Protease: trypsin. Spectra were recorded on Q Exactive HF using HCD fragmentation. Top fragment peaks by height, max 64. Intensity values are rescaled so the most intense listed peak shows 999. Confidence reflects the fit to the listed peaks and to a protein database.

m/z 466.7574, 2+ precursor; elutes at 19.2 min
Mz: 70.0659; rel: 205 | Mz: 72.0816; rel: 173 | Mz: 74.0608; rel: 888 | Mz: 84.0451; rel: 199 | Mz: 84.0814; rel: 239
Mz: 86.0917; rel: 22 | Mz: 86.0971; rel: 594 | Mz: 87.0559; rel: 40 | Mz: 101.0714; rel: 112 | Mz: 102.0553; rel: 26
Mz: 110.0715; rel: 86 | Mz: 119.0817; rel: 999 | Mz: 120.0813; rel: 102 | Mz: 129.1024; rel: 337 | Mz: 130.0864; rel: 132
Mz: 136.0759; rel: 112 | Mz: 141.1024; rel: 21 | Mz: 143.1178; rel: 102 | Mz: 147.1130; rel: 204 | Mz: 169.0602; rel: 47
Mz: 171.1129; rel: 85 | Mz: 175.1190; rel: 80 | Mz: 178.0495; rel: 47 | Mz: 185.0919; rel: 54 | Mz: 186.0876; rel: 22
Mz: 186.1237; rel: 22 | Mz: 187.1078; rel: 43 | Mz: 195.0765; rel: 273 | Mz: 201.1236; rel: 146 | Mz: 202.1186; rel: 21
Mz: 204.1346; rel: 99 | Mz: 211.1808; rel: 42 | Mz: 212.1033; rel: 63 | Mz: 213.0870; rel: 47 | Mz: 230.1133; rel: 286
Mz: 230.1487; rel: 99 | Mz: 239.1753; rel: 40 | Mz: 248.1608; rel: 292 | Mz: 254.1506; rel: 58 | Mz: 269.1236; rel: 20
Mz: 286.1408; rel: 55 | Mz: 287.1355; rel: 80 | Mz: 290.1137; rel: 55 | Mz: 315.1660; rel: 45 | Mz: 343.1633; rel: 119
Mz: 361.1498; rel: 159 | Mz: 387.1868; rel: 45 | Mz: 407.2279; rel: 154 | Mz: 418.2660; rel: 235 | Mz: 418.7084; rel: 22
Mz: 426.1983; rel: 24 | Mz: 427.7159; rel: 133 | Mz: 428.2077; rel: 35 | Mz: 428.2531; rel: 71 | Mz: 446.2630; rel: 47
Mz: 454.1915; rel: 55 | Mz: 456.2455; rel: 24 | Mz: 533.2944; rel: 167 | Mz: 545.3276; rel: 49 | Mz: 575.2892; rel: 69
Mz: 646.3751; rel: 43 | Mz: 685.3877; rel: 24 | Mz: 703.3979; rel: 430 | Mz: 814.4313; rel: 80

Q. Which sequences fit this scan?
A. TQGIDGLTK, 0.99

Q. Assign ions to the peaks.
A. 74.0608 a1; 84.0451 imm Q-NH3; 84.0814 imm K-NH3; 86.0971 imm L/I; 101.0714 imm Q; 129.1024 y1-H2O; 130.0864 y1-NH3; 143.1178 GI-CO internal; 147.1130 y1; 171.1129 GI internal; 186.0876 QG internal; 201.1236 y4-NH3²⁺; 202.1186 a2; 212.1033 b2-H2O; 213.0870 b2-NH3; 230.1133 b2; 230.1487 y2-H2O; 248.1608 y2; 269.1236 b3-H2O; 286.1408 GID internal; 287.1355 b3; 343.1633 GIDG internal; 387.1868 DGLT internal; 407.2279 y8-H2O²⁺; 418.2660 y4; 533.2944 y5; 646.3751 y6; 685.3877 y7-H2O; 703.3979 y7; 814.4313 y8-NH3

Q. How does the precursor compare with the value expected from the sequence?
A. That is an error of +3.0 ppm, since the calculated m/z is 466.7560.

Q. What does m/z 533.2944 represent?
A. The peak at m/z 533.2944 is assigned to y5, which represents the last 5 residues (DGLTK), charge 1+.